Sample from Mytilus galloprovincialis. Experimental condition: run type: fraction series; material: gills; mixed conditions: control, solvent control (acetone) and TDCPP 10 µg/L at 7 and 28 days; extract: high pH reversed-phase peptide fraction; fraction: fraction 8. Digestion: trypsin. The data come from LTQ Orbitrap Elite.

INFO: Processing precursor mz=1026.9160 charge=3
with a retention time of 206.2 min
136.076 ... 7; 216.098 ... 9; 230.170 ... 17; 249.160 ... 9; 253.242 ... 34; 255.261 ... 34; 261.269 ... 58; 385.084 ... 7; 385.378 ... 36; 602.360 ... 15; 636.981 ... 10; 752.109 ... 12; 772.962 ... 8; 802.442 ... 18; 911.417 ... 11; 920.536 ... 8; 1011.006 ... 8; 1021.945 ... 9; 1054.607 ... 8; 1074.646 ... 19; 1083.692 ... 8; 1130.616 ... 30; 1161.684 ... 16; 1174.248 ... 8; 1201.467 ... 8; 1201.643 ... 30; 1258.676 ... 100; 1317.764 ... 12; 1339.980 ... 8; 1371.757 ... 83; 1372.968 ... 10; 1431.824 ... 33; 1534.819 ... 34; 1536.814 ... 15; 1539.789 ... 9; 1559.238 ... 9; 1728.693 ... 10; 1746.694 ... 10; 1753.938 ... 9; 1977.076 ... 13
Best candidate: [TMT6plex]-K[TMT6plex]LTGSESVGNIYLGASQIAESLLNR (prob. 90%)
Theoretical neutral mass: 3077.7127 Da
Mass error: +4.4 ppm
Intensity explained: 54%
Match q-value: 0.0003
Organism: Mytilus galloprovincialis
Observed mass: 3077.726 Da
Interpreted peaks: 136.076 imm(Y); 216.098 int(SQ); 230.170 tag ion; 602.360 y5; 772.962 b11^2; 802.442 y7; 1074.646 b6; 1130.616 y10; 1161.684 b7; 1201.643 y11; 1258.676 y12; 1317.764 b9; 1371.757 y13; 1431.824 b10; 1534.819 y14